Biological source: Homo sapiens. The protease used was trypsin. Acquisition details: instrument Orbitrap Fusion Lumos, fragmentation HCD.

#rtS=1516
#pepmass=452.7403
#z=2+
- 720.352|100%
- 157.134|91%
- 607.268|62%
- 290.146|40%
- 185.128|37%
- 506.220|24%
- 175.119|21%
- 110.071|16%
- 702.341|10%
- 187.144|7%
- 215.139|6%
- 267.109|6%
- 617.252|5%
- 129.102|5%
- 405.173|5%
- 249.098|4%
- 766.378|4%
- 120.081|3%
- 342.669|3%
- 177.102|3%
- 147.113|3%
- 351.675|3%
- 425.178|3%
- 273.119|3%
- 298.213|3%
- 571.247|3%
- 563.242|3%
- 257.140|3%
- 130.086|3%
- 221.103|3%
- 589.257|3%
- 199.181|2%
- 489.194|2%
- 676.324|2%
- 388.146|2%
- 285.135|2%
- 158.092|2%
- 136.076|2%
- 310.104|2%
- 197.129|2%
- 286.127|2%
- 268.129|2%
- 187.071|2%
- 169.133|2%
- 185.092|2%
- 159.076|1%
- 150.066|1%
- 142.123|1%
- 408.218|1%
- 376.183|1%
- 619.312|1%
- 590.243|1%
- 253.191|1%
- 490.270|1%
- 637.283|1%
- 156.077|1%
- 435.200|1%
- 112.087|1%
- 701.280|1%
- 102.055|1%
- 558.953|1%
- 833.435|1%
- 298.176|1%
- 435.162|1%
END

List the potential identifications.
AILTTDDR (99%)

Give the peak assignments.
112.087: R-NH3 immonium
157.134: a2
158.092: y1-NH3
175.119: y1
185.128: b2
187.144: int(LT-CO)
197.129: int(LT-H2O)
215.139: int(LT)
273.119: y2-NH3
290.146: y2
298.213: b3
351.675: y6-H2O(2+)
388.146: y3-NH3
405.173: y3
408.218: y7-H2O(2+)
489.194: y4-NH3
506.220: y4
589.257: y5-H2O
590.243: y5-NH3
607.268: y5
702.341: y6-H2O
720.352: y6
833.435: y7

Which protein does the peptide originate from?
Flavin-containing monooxygenase 5 (FMO5, P49326), residues 487 to 494.